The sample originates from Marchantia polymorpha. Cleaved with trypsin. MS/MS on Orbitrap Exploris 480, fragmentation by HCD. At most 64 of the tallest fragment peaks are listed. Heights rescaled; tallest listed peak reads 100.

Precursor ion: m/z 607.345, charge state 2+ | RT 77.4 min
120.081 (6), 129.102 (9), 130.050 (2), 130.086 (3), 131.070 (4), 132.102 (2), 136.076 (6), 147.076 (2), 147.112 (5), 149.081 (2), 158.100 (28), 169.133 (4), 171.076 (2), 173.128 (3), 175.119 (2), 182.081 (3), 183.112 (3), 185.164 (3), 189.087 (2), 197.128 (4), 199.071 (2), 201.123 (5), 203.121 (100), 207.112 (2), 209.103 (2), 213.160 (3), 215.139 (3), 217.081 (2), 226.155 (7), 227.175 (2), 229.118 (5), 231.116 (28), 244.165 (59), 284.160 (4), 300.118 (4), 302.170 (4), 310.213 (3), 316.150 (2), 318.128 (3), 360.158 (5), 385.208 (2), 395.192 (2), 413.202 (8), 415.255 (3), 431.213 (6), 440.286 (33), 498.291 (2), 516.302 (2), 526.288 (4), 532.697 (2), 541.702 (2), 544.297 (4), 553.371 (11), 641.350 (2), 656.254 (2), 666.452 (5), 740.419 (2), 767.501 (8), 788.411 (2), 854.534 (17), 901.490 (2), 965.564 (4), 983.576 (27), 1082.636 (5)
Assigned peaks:
y1-H2O 129.102
y1-NH3 130.086
y1 147.112
int. PV-CO 169.133
int. ST-H2O 171.076
int. ST 189.087
int. PV 197.128
int. ES-H2O 199.071
int. VE-CO 201.123
a2 203.121
int. TL 215.139
int. ES 217.081
y2-H2O 226.155
int. LL 227.175
int. VE 229.118
b2 231.116
y2 244.165
int. STL-H2O 284.160
int. EST-H2O 300.118
int. STL 302.170
int. LPV 310.213
int. VES 316.150
int. EST 318.128
b3 360.158
int. STLL 415.255
int. ESTL 431.213
y4 440.286
y5 553.371
y6 666.452
y7 767.501
y8 854.534
y9-H2O 965.564
y9 983.576
y10 1082.636
Best match: MVESTLLPVPK [0.99]
Calculated mass: 1212.6788 Da
Bonds covered: 9 of 10
Source protein: Uncharacterized protein (AXG93_1823s1020, A0A176VWK6)
Protein positions: 714-724
Order not fixed by the main ion series: P8-V9